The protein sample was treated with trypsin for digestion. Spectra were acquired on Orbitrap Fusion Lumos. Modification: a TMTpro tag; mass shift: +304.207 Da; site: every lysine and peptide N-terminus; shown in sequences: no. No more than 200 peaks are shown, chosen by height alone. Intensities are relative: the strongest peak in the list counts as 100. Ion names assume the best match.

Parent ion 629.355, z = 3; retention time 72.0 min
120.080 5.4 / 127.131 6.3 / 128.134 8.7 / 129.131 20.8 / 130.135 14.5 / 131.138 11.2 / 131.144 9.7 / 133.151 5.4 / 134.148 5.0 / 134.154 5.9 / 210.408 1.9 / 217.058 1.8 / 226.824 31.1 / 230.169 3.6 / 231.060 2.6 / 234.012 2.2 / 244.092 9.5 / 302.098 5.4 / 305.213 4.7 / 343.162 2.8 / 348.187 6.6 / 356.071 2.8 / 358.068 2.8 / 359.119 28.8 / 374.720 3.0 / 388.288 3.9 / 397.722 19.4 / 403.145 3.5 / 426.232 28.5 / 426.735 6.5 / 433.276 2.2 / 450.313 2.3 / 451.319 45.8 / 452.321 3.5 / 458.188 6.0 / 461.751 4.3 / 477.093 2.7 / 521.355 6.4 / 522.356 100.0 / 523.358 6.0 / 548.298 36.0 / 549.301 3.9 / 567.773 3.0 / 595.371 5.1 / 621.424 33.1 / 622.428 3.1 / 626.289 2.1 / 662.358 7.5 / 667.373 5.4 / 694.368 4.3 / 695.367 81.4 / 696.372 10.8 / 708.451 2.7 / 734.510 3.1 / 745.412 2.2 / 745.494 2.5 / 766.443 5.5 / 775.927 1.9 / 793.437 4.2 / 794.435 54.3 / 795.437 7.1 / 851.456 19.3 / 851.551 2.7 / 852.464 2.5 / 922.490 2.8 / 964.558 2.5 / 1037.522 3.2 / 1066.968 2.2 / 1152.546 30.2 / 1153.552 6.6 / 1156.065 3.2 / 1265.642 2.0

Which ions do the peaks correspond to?
451.32 y1 +K, 522.36 y2 +A, 621.42 y3 +V, 734.51 y4 +L, 964.56 y6 +DD, 433.28 b2 +GA, 548.30 b3 +D, 695.37 b4 +F, 794.44 b5 +V, 851.46 b6 +G, 922.49 b7 +A, 1037.52 b8 +D, 1152.55 b9 +D, 1265.64 b10 +L, 667.37 a4, 766.44 a5, 231.06 DD internal, 244.09 GAD internal, 302.10 ADD internal, 343.16 VGAD internal, 359.12 GADD internal, 120.08 immonium F, 305.21 tag ion, 127.13 tag reporter, 128.13 tag reporter, 129.13 tag reporter, 130.14 tag reporter, 131.14 tag reporter, 131.14 tag reporter, 133.15 tag reporter, 134.15 tag reporter, 134.15 tag reporter, 452.32 y1 isotope, 523.36 y2 isotope, 549.30 b3 isotope, 622.43 y3 isotope, 696.37 b4 isotope, 795.44 b5 isotope, 852.46 b6 isotope, 1153.55 b9 isotope

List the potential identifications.
GADFVGADDLVAK 99%